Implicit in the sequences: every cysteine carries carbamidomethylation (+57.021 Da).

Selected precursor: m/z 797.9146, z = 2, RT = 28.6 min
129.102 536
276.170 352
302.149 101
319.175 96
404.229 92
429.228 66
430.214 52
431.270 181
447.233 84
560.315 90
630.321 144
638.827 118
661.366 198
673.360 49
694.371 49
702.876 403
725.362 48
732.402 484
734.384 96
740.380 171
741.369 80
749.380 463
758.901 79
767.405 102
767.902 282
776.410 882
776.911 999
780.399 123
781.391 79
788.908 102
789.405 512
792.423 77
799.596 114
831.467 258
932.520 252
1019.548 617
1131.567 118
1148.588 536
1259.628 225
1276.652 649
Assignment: (carb)-FKQESTVATERQK
Estimated confidence: near certain
Runners-up: none in contention
Calculated mass: 1593.8111 Da
Error: +2.2 ppm
Explained intensity: 59%
Bond coverage: 10 of 12
Protein: Pinin (PNN, Q9H307)
Residues: 156-168
Precursor neutral mass: 1593.815 Da
Residues the ladder does not order: R11-K13
Fragment assignments:
129.102 536 y1-H2O+
276.170 352 n/a
302.149 101 b2-NH3+
319.175 96 b2+
404.229 92 n/a
429.228 66 b3-H2O+
430.214 52 b3-NH3+
431.270 181 y3+
447.233 84 b3+
560.315 90 y4+
630.321 144 y11-NH3++
638.827 118 y11++
661.366 198 y5+
673.360 49 n/a
694.371 49 y12-NH3++
702.876 403 y12++
725.362 48 n/a
732.402 484 y6+
734.384 96 n/a
740.380 171 n/a
741.369 80 n/a
749.380 463 n/a
758.901 79 n/a
767.405 102 n/a
767.902 282 n/a
776.410 882 n/a
776.911 999 n/a
780.399 123 n/a
781.391 79 n/a
788.908 102 p-H2O++
789.405 512 p-NH3++
792.423 77 n/a
799.596 114 n/a
831.467 258 y7+
932.520 252 y8+
1019.548 617 y9+
1131.567 118 y10-NH3+
1148.588 536 y10+
1259.628 225 y11-NH3+
1276.652 649 y11+

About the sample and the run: The biological material was derived from Homo sapiens. Sample conditions: strain: U2OS; treatment: hydroxyurea; time: 24 h; extract: His10-SUMO-2 conjugate purification (denaturing). The digesting enzyme was trypsin. These are HCD spectra.